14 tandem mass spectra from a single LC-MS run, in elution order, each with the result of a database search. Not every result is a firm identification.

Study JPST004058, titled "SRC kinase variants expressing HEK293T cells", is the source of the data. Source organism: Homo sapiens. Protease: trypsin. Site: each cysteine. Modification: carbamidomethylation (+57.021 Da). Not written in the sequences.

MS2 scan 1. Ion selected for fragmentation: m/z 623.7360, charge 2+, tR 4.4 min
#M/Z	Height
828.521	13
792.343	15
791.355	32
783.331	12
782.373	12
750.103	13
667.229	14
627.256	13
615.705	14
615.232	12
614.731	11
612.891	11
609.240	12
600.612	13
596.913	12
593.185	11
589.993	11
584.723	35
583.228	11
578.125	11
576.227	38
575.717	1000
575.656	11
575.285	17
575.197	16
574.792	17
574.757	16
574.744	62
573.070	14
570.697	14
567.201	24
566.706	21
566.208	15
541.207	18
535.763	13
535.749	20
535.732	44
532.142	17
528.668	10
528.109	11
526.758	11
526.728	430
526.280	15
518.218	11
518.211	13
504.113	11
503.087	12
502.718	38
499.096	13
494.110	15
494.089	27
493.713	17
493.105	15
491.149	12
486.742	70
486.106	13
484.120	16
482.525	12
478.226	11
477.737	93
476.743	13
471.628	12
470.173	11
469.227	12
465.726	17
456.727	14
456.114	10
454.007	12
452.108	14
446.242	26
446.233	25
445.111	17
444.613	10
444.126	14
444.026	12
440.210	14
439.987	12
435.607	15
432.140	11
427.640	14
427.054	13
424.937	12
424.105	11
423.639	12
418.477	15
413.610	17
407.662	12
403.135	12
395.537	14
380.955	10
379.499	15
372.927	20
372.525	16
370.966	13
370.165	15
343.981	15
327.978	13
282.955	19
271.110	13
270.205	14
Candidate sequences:
* SGSGS[+79.9663]ESEPSSR 0.45
* SGS[+79.9663]GSESEPSSR 0.30
* S[+79.9663]GSGSESEPSSR 0.05
* something else 0.20
Fragment ions (top candidate): 446.23 = y4, 575.29 = y5, 791.36 = y7, 456.11 = b5, 502.72 = y10-H3PO4^2, 574.74 = p-H3PO4^2, 614.73 = p-H2O^2, 615.23 = p-H2O^2 isotope

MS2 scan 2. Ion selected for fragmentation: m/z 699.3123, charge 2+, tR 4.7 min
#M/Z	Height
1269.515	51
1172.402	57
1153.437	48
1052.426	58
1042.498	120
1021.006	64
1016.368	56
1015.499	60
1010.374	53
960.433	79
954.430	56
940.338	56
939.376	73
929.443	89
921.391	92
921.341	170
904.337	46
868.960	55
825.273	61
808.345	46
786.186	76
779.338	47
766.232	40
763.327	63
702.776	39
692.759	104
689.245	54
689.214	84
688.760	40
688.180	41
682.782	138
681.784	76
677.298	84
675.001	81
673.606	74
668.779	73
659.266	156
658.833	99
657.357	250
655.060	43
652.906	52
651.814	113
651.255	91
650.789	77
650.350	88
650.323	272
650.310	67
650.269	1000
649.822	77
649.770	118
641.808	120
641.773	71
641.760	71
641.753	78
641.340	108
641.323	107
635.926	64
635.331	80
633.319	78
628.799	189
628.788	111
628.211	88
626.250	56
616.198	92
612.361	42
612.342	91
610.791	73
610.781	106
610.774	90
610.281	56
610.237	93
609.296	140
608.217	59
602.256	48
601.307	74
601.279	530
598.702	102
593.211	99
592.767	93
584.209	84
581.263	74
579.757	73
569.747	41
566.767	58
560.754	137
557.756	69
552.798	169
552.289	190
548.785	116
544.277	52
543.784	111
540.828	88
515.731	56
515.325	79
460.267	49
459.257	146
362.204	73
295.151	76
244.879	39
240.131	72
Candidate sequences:
* ASDGSRS[+79.9663]PTPSQK 0.50
* AS[+79.9663]DGSRSPTPSQK 0.30
* ASDGS[+79.9663]RSPTPSQK 0.10
Fragment ions (top candidate): 362.20 = y3, 459.26 = y4, 657.36 = y6, 626.25 = b12^2, 921.34 = b9-H2O, 650.32 = p-H3PO4^2

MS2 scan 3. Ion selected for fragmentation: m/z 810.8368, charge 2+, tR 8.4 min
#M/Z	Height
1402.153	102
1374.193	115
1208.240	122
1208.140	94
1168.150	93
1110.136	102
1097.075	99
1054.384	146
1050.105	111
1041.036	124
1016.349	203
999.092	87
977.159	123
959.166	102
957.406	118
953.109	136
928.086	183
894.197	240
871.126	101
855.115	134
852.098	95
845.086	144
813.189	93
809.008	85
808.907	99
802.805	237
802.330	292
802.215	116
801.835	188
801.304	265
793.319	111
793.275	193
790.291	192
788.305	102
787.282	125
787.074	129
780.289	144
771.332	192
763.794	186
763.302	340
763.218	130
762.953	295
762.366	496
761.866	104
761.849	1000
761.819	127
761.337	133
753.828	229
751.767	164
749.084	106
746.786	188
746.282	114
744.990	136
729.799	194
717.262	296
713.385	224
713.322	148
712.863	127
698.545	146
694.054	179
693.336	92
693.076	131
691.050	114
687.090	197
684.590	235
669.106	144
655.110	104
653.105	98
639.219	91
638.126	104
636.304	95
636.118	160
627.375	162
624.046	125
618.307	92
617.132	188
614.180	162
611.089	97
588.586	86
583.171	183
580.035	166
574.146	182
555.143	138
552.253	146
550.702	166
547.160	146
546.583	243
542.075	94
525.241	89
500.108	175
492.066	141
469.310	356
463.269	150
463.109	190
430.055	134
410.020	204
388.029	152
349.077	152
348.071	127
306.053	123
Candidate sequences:
* RASEDTTS[+79.9663]GS[+79.9663]PPKK 0.45
* RAS[+79.9663]EDTTSGS[+79.9663]PPKK 0.35
* RASEDT[+79.9663]TSGS[+79.9663]PPKK 0.05
* something else 0.15
Fragment ions (top candidate): 469.31 = y4, 636.30 = y5, 693.34 = y6, 761.34 = b7, 618.31 = y5-H2O, 762.37 = y7-H3PO4, 1054.38 = b10-H3PO4, 761.85 = p-H3PO4^2, 801.84 = p-H2O^2, 802.33 = p-NH3^2

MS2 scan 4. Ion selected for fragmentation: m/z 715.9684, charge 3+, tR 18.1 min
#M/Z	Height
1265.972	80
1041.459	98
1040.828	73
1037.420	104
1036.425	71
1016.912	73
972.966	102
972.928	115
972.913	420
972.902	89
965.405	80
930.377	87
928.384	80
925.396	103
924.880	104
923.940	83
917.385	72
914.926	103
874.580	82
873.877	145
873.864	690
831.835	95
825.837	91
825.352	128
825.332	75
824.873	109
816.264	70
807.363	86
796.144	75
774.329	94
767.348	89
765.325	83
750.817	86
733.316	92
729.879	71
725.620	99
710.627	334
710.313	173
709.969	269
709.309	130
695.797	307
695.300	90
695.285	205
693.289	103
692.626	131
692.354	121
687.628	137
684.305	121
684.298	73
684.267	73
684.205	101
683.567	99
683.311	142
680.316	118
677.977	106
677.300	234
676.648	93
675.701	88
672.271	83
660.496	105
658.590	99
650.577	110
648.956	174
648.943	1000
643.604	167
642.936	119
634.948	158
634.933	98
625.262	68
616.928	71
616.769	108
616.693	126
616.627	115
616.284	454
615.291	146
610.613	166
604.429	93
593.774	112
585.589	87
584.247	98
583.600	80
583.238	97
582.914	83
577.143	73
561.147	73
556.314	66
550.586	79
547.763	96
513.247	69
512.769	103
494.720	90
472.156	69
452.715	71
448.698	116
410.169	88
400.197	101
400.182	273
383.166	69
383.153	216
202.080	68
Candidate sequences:
* SNPTPMEPTSPGEHQQNS[+79.9663]K 0.70
* SNPTPMEPTS[+79.9663]PGEHQQNSK 0.20
* something else 0.10
Fragment ions (top candidate): 684.27 = y5, 695.30 = y12^2, 825.33 = y14^2, 873.86 = y15^2, 972.91 = y17^2, 648.94 = y17^3, 202.08 = b2, 400.18 = b4, 750.82 = y13-H2O^2, 824.87 = y15-H3PO4^2, 923.94 = y17-H3PO4^2, 383.15 = b4-NH3, 683.31 = p-H3PO4^3, 709.97 = p-H2O^3, 825.84 = y14^2 isotope

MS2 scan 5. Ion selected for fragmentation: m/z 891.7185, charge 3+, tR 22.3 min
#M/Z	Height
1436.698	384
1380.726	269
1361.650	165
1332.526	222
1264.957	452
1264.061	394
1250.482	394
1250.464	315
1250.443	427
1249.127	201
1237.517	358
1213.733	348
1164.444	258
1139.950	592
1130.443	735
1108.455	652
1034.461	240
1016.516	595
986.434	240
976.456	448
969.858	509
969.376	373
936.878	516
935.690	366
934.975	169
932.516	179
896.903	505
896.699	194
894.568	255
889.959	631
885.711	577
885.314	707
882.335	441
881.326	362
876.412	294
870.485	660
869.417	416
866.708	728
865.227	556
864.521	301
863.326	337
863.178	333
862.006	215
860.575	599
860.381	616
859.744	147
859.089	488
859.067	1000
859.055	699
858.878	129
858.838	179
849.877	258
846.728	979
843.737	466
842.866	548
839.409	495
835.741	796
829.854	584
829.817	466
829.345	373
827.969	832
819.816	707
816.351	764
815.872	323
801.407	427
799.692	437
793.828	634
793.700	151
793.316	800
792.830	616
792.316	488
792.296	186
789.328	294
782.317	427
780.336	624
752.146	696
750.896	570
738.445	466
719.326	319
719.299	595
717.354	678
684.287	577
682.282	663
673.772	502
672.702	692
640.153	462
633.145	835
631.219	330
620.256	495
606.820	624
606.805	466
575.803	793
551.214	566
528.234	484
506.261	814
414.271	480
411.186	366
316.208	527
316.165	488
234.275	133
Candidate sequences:
* RACAS[+79.9663]PSAQVEGS[+79.9663]PVAGSDGSQPAVK 0.75
* RACAS[+79.9663]PS[+79.9663]AQVEGSPVAGSDGSQPAVK 0.15
Fragment ions (top candidate): 414.27 = y4, 801.41 = y8, 1016.52 = y11, 606.82 = y13^2, 896.90 = y18^2, 881.33 = b8, 1108.46 = b10, 1237.52 = b11, 936.88 = b18^2, 1130.44 = b22^2, 528.23 = b5-H3PO4, 792.30 = b7-H2O, 863.33 = b8-H2O, 682.28 = b13-H3PO4^2, 780.34 = b15-H3PO4^2, 815.87 = b16-H3PO4^2, 859.06 = p-H3PO4^3, 885.71 = p-H2O^3

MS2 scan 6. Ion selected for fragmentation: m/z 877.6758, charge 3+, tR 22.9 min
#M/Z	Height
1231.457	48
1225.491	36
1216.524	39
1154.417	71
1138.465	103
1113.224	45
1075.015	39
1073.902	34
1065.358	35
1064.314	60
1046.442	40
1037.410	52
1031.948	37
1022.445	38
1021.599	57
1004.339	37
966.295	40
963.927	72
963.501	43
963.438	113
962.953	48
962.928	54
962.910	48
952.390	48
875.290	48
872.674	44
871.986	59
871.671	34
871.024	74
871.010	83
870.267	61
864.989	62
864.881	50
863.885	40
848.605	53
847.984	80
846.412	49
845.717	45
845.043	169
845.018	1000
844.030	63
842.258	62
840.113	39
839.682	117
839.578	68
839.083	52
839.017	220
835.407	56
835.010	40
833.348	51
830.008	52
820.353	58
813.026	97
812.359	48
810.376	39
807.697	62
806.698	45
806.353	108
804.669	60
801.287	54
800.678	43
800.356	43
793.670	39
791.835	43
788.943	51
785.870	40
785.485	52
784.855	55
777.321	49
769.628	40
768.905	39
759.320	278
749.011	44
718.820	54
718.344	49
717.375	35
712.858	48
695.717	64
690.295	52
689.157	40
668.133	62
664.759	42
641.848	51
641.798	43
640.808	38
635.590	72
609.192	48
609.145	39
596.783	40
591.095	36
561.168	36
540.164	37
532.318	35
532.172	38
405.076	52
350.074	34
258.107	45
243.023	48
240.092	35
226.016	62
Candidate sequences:
* S[+79.9663]STPSS[+79.9663]PTGTSSSDSGGHHIGWGER 0.50
* SST[+79.9663]PSS[+79.9663]PTGTSSSDSGGHHIGWGER 0.20
* SS[+79.9663]TPSS[+79.9663]PTGTSSSDSGGHHIGWGER 0.10
* something else 0.20
Fragment ions (top candidate): 717.38 = y6, 596.78 = y11^2, 784.86 = y15^2, 863.89 = y17^2, 962.93 = y19^2, 1046.44 = y20^2, 1138.47 = y22^2, 759.32 = y22^3, 540.16 = b5, 1037.41 = y20-H2O^2, 258.11 = b3-H3PO4, 609.19 = b6-H3PO4, 689.16 = b6-H2O, 845.02 = p-H3PO4^3, 871.67 = p-H2O^3, 871.99 = p-NH3^3

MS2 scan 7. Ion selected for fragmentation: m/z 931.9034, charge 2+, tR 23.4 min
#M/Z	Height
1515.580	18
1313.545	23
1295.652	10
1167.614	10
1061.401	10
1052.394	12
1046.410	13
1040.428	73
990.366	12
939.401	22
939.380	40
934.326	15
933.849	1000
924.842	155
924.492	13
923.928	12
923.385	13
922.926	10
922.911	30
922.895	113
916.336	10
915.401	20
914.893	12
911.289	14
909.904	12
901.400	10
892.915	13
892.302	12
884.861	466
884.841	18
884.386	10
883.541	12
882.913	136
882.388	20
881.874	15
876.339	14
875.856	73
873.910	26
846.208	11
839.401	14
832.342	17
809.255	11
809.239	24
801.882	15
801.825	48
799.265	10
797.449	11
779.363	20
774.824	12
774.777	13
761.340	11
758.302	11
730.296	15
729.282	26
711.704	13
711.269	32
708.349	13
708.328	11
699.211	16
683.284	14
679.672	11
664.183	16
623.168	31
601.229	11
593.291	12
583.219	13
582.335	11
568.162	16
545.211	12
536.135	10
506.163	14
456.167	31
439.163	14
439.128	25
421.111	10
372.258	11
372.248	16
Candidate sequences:
* ES[+79.9663]PSSMQPQPLETSHK 0.55
* ESPSS[+79.9663]MQPQPLETSHK 0.20
* ESPS[+79.9663]SMQPQPLETSHK 0.10
Fragment ions (top candidate): 1295.65 = y11, 568.16 = b5, 699.21 = b6, 1052.39 = b9, 601.23 = b6-H3PO4, 729.28 = b7-H3PO4, 809.26 = b7-H2O, 882.91 = p-H3PO4^2, 922.90 = p-H2O^2, 923.39 = p-NH3^2

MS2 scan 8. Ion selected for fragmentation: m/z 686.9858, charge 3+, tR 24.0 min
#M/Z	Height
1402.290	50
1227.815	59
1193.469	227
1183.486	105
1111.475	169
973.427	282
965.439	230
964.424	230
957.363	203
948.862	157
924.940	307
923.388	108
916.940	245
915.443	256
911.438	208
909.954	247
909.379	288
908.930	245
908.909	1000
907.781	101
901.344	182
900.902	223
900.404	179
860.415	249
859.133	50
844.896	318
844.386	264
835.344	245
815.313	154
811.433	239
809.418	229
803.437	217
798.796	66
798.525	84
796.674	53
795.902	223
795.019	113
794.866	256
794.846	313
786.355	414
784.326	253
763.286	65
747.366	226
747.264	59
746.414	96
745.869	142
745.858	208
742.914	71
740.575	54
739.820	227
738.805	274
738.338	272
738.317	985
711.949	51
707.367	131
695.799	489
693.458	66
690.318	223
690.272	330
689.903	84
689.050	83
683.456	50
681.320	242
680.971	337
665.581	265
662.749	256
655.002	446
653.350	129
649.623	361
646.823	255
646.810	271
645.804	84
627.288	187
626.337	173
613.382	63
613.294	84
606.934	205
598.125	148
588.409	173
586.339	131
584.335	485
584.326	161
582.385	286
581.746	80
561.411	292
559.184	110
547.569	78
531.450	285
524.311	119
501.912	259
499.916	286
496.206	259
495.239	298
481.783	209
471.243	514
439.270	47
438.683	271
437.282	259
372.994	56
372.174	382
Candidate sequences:
* IEEVLSPEGSPSKS[+79.9663]PS[+79.9663]KK 0.45
* IEEVLSPEGSPS[+79.9663]KS[+79.9663]PSKK 0.20
* IEEVLSPEGS[+79.9663]PSKS[+79.9663]PSKK 0.15
* IEEVLSPEGS[+79.9663]PS[+79.9663]KSPSKK 0.05
* something else 0.15
Fragment ions (top candidate): 581.75 = y10^2, 738.32 = y13^2, 794.85 = y14^2, 844.39 = y15^2, 908.91 = y16^2, 973.43 = y17^2, 372.17 = b3, 471.24 = b4, 584.33 = b5, 645.80 = y12-H3PO4^2, 745.87 = y14-H3PO4^2, 964.42 = y17-H2O^2, 653.35 = b6-H2O, 680.97 = p-H2O^3

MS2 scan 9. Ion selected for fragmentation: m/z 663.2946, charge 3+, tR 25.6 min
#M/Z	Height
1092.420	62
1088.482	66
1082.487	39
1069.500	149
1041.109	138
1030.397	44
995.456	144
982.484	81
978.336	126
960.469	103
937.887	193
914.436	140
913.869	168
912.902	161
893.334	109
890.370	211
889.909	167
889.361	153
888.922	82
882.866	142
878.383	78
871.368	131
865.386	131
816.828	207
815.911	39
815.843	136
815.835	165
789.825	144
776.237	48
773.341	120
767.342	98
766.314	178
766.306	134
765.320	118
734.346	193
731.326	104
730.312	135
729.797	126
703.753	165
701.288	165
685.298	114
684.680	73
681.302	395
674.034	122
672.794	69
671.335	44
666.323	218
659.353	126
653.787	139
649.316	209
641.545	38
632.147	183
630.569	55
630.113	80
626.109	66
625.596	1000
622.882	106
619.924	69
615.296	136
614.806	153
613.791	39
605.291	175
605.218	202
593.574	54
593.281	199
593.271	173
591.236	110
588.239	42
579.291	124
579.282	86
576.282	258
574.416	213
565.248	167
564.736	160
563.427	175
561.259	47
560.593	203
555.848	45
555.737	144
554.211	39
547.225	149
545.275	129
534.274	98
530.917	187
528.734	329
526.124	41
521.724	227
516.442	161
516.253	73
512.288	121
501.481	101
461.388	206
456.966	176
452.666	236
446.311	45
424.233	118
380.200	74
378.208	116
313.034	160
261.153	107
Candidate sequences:
* LPFTAGANGEQKDS[+79.9663]DTEK 0.75
* LPFTAGANGEQKDSDT[+79.9663]EK 0.15
Fragment ions (top candidate): 1030.40 = y8, 701.29 = y12^2, 729.80 = y13^2, 765.32 = y14^2, 815.84 = y15^2, 889.36 = y16^2, 937.89 = y17^2, 625.60 = y17^3, 561.26 = y5-H3PO4, 888.92 = y17-H3PO4^2, 512.29 = b5-H2O, 1069.50 = b11-NH3

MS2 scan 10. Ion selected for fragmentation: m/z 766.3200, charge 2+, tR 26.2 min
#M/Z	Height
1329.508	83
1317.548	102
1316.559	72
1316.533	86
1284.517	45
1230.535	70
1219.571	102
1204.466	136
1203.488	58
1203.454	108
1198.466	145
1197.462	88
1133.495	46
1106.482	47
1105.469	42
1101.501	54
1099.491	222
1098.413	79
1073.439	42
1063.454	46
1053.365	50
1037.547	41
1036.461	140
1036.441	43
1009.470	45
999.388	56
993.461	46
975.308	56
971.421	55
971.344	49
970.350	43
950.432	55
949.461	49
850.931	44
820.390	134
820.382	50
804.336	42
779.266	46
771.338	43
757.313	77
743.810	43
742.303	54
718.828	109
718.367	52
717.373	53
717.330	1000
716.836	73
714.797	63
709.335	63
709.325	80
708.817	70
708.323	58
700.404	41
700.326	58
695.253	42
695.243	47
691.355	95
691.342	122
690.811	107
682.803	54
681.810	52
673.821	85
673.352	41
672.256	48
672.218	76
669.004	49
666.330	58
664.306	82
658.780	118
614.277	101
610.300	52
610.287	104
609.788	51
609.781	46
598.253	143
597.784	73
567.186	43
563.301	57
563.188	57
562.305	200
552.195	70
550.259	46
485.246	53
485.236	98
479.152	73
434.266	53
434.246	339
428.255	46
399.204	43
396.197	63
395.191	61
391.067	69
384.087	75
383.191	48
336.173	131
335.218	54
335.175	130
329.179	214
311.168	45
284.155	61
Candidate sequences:
* SQLS[+79.9663]SEEEGAVMGK 0.95
Fragment ions: 335.18 = y3, 434.25 = y4, 562.31 = y6, 691.34 = y7, 820.39 = y8, 1036.46 = y10, 1203.45 = y11, 1316.53 = y12, 658.78 = y12^2, 329.18 = b3, 970.35 = b8, 1098.41 = b10, 1197.46 = b11, 1105.47 = y11-H3PO4, 609.79 = y12-H3PO4^2, 673.82 = y13-H3PO4^2, 311.17 = b3-H2O, 479.15 = b4-NH3, 485.24 = b5-H3PO4, 614.28 = b6-H3PO4, 1099.49 = b11-H3PO4, 1230.54 = b12-H3PO4, 717.33 = p-H3PO4^2, 757.31 = p-H2O^2, 1106.48 = y11-H3PO4 isotope, 1204.47 = y11 isotope

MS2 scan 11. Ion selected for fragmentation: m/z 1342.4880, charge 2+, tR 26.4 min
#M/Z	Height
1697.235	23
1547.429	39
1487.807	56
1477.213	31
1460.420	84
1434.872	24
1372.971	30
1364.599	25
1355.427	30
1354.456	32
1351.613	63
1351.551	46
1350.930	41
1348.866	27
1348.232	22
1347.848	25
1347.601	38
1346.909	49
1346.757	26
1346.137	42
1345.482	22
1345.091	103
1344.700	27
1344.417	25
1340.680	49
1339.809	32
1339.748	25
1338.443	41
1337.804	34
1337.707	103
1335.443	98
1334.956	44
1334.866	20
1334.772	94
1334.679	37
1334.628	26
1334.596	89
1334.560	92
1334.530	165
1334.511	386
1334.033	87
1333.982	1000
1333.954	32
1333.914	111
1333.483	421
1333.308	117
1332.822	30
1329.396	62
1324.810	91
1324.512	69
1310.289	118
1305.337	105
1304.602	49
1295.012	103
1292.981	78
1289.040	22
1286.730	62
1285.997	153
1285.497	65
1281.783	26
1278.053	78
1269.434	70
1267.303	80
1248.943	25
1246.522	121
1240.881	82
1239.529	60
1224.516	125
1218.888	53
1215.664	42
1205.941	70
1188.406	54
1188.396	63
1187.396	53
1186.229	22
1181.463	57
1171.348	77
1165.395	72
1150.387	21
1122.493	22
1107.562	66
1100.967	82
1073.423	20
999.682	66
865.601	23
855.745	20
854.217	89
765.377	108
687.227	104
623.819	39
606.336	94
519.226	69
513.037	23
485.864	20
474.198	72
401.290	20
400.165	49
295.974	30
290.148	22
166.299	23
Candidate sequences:
* QQHVISTEEGDMMETNS[+79.9663]T[+79.9663]DDEK 0.75
* QQHVISTEEGDMMET[+79.9663]NST[+79.9663]DDEK 0.10
* something else 0.15
Fragment ions (top candidate): 687.23 = y5, 854.22 = y6, 1329.40 = y10, 1460.42 = y11, 606.34 = b5, 1269.43 = b21^2, 1333.48 = p-H2O^2, 1333.98 = p-NH3^2

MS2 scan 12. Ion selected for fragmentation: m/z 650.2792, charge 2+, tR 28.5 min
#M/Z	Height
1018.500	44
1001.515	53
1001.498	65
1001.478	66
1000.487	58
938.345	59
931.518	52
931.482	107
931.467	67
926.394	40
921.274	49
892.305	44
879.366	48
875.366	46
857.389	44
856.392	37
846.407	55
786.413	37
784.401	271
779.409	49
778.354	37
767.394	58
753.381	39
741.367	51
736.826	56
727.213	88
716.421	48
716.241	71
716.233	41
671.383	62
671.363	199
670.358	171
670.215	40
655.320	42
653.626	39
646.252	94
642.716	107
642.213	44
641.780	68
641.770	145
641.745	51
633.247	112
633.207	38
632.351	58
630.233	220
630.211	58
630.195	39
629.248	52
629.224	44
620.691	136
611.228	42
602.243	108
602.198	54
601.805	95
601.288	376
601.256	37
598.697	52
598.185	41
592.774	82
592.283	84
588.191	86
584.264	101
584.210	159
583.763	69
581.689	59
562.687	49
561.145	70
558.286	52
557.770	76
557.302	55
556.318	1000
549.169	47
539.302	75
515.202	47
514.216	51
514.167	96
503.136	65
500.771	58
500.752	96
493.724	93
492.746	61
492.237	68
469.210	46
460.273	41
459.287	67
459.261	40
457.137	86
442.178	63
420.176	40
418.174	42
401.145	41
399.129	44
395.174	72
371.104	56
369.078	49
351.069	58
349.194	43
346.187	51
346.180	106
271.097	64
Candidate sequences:
* S[+79.9663]NSFNNPLGNR 0.65
* SNS[+79.9663]FNNPLGNR 0.35
Fragment ions (top candidate): 346.18 = y3, 459.26 = y4, 556.32 = y5, 670.36 = y6, 784.40 = y7, 931.47 = y8, 1018.50 = y9, 369.08 = b3, 630.20 = b5, 1000.49 = y9-H2O, 1001.48 = y9-NH3, 500.75 = y9-H2O^2, 557.77 = y10-H2O^2, 271.10 = b3-H3PO4, 351.07 = b3-H2O, 418.17 = b4-H3PO4, 646.25 = b6-H3PO4, 727.21 = b6-NH3, 856.39 = b8-H3PO4, 601.29 = p-H3PO4^2, 1001.50 = y9-H2O isotope

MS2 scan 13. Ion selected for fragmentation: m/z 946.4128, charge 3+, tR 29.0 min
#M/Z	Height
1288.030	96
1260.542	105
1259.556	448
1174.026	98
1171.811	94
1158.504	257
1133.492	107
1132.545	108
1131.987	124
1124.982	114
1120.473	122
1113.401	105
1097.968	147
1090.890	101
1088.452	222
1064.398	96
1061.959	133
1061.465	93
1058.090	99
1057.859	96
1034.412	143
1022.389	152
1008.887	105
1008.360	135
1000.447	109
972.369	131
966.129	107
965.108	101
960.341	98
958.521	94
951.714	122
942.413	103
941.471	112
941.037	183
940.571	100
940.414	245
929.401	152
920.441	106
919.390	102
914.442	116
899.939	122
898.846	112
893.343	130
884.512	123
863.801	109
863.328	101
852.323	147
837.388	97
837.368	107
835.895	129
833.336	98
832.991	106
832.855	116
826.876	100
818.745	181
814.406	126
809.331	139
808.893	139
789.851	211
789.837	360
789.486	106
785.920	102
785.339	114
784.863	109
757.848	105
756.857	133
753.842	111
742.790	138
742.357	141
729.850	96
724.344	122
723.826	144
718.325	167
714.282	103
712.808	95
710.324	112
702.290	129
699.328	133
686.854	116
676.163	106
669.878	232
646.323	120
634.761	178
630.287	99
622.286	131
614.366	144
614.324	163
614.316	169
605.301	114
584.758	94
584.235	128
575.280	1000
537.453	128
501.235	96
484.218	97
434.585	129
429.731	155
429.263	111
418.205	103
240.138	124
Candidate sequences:
* SIVECQPDASATPGVGTADS[+79.9663]PAAPTDSR 0.85
* SIVECQPDASATPGVGT[+79.9663]ADSPAAPTDSR 0.05
Fragment ions (top candidate): 575.28 = y5, 646.32 = y6, 814.41 = y8, 584.24 = y11^2, 634.76 = y12^2, 712.81 = y14^2, 789.84 = y16^2, 919.39 = y19^2, 1124.98 = y23^2, 929.40 = b8, 1000.45 = b9, 1158.50 = b11, 1259.56 = b12, 699.33 = y7-H2O, 1260.54 = y25-H2O^2, 940.41 = p-H2O^3

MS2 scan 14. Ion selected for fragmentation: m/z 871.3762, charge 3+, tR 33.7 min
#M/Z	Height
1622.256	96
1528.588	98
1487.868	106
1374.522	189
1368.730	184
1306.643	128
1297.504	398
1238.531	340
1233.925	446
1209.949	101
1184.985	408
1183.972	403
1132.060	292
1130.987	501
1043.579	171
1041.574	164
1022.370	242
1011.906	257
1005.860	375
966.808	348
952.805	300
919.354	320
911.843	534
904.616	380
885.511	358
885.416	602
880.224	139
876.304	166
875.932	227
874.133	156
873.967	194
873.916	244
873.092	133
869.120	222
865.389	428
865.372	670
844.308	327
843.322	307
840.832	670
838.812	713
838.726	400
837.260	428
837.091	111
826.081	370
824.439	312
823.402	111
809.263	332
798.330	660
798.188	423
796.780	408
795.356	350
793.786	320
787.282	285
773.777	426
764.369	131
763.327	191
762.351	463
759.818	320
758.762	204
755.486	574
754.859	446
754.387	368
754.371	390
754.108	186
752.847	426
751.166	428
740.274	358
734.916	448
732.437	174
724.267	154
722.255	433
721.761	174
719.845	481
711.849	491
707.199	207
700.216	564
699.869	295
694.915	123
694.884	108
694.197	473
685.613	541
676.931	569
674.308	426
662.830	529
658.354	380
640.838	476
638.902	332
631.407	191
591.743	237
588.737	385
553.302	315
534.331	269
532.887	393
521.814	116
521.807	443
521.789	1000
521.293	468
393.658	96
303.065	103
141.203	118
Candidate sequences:
* HS[+79.9663]QPSPEPHS[+79.9663]PTEPPAWGSSIVK 0.40
* HSQPS[+79.9663]PEPHS[+79.9663]PTEPPAWGSSIVK 0.40
* something else 0.20
Fragment ions (top candidate): 1041.57 = y10, 521.29 = y10^2, 1368.73 = y13, 885.42 = y16^2, 721.76 = b12^2, 1011.91 = b17^2, 1183.97 = b21^2, 838.73 = p-H3PO4^3, 865.37 = p-H2O^3